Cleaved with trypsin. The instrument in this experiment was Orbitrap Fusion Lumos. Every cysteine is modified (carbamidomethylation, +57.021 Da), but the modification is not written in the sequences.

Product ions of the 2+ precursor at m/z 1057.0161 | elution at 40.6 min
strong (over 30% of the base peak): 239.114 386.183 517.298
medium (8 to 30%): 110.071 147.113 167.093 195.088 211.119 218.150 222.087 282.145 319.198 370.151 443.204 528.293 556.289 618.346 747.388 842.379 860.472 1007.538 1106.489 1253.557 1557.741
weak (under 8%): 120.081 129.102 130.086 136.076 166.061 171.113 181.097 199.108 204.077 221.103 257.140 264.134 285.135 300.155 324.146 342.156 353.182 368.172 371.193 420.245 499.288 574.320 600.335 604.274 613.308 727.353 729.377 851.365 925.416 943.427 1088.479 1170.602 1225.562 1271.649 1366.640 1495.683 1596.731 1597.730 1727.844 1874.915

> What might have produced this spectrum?
THFGLGNDTYFIETPTTAK
Estimated probability: 99%

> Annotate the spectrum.
b2: 239.11
y5: 517.30
b3: 386.18
y6: 618.35
y3: 319.20
y7: 747.39
b4: 443.20
b11: 1253.56
y8: 860.47
y9: 1007.54
internal TPT-H2O: 282.15
b5: 556.29
b10: 1106.49
y2: 218.15
y1: 147.11
a2: 211.12
a5: 528.29
y14: 1557.74
imm H: 110.07
b8: 842.38
y5-H2O: 499.29
imm F: 120.08
b12: 1366.64
b3-H2O: 368.17
b13: 1495.68
y1-H2O: 129.10
y11: 1271.65
y10: 1170.60
y16: 1727.84
y7-H2O: 729.38
y4: 420.25
b9: 943.43
internal TPT: 300.16
internal HF: 285.14
y6-H2O: 600.34
b10-H2O: 1088.48
y17: 1874.92
b2-H2O: 221.10
internal PTTA: 371.19
internal TP-H2O: 181.10
internal TP: 199.11
b9-H2O: 925.42
b7: 727.35
a11: 1225.56
y1-NH3: 130.09
b6: 613.31
b14 iso1: 1597.73
internal GL: 171.11
imm Y: 136.08
internal HF-CO: 257.14
internal HFG: 342.16
b14: 1596.73

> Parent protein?
Uncharacterized protein (CTI16_00210, A0AAJ3V9A7), residues 317 to 335; the same sequence is also encoded elsewhere (other genes: 5).

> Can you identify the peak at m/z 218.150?
The identity of the m/z 218.150 peak is y2: the last 2 residues (AK), charge 1+.

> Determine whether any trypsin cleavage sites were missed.
It has none.

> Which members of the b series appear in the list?
b2, b3, b4, b5, b6, b7, b8, b9, b10, b11, b12, b13 and b14.